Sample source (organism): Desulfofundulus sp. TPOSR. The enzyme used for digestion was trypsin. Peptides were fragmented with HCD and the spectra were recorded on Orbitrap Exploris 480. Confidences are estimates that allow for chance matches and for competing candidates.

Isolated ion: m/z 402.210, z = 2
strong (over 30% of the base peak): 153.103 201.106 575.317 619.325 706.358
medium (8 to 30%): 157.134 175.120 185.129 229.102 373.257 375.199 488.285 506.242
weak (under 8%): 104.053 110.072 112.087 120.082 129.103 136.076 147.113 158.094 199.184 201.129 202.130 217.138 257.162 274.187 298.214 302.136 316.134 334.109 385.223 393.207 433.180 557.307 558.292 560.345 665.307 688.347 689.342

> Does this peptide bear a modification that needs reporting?
No modifications to list.

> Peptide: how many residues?
Peptide length = 7 residues.

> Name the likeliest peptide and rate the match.
PMSDVVR
Estimated confidence: 99%

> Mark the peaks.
{"104.05": "immonium M", "112.09": "immonium R-17", "158.09": "y1-17", "175.12": "y1", "201.11": "a2", "229.10": "b2", "257.16": "y2-17", "274.19": "y2", "302.14": "int. SDV", "316.13": "b3", "334.11": "int. MSD", "373.26": "y3", "393.21": "precursor-18^2", "433.18": "int. MSDV", "488.29": "y4", "557.31": "y5-18", "558.29": "y5-17", "575.32": "y5", "688.35": "y6-18", "706.36": "y6"}